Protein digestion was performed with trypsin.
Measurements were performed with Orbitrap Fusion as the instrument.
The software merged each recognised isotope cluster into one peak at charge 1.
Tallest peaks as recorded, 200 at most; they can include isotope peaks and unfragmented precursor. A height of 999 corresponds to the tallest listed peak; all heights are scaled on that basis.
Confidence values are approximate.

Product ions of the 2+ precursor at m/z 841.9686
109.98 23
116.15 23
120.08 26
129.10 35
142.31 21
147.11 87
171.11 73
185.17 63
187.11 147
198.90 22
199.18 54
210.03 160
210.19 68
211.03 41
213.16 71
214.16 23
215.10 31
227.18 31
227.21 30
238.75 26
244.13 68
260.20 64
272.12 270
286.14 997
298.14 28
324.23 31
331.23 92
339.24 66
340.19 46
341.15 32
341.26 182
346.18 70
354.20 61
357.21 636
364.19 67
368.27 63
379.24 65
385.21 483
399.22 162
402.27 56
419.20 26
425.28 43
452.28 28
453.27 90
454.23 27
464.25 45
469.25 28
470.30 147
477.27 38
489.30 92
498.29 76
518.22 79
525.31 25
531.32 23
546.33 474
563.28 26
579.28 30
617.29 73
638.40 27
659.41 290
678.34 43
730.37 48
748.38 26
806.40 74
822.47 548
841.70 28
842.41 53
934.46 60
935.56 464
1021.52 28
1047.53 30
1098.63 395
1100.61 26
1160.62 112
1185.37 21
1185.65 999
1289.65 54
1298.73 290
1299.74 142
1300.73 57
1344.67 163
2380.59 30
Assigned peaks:
147.11  y1 +K
260.20  y2 +L
331.23  y3 +A
402.27  y4 +A
489.30  y5 +S
546.33  y6 +G
659.41  y7 +L
822.47  y8 +Y
935.56  y9 +L
1098.63  y10 +Y
1185.65  y11 +S
1298.73  y12 +L
171.11  b2 +LG
286.14  b3 +D
385.21  b4 +V
498.29  b5 +L
748.38  b7 +SY
129.10  y1-18
730.37  b7-18
357.21  a4
470.30  a5
185.17  int VL-28
187.11  int DV-28
213.16  int VL
215.10  int DV
272.12  int GDV
346.18  int LSY-18
364.19  int LSY
477.27  int LSYL
Possible peptides:
* LGDVLSYLYLGSAALK | 0.99
Elemental formula: C79H127N17O23
Monoisotopic mass: 1681.9291 Da
Precursor neutral mass: 1681.923 Da
Residues whose order the peaks leave open: L1-G2